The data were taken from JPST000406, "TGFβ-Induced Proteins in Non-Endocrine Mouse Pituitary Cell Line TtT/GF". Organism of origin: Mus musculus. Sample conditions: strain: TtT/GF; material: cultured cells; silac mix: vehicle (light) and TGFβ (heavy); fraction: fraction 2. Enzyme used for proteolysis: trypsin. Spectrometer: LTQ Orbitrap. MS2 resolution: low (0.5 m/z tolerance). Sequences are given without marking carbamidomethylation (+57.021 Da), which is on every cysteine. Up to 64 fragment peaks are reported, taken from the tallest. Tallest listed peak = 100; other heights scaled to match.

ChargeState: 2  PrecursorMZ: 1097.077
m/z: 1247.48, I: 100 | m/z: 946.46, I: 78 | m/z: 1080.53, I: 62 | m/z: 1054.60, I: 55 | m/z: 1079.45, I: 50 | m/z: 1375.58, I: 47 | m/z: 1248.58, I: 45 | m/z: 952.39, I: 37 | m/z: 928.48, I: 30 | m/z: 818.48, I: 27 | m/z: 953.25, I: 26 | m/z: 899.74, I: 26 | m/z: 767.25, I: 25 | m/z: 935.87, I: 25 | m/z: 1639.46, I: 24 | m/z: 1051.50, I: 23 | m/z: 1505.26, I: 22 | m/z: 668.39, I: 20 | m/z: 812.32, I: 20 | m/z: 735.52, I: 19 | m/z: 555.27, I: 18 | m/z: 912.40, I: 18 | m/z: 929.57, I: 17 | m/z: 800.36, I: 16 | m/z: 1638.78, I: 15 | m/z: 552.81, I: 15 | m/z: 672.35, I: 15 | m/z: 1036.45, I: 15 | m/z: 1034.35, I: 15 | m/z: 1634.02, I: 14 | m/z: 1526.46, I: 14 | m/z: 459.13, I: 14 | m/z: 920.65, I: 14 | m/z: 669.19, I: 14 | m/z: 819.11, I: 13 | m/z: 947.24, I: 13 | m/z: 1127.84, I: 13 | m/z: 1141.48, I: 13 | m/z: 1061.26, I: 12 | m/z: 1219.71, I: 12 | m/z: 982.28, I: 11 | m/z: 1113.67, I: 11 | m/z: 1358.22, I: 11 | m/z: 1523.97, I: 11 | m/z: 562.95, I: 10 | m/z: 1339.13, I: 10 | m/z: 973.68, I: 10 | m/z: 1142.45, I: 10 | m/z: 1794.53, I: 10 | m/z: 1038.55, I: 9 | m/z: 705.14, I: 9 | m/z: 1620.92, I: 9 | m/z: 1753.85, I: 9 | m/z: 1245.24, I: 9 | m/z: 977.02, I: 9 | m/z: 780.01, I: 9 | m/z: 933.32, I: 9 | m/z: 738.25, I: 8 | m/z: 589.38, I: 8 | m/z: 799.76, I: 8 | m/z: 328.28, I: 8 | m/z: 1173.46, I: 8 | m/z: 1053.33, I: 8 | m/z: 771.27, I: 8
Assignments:
ion	m/z
y5	555.27
y6 +I	668.39
y7 +V	767.25
y9 +NA	952.39
y10 +V	1051.50
y12 +PV	1247.48
y13 +Q	1375.58
b8	818.48
b9 +Q	946.46
b16	1638.78
b17 +D	1753.85
b7-17	672.35
b8-18	800.36
b9-18	928.48
b16-18	1620.92
b9-18 isotope	929.57
y9 isotope	953.25
y12 isotope	1248.58
First choice: ASAFALQEQPVVNAVIDDATK(+6.02)
Confidence: 99%
PTMs: a heavy SILAC label on K21
Molecular formula: C90[13C]6H155N25O33
Monoisotopic mass: 2192.1420 Da
Bond coverage: 8 of 20
Taxon: Mus musculus
Precursor neutral mass: 2192.139 Da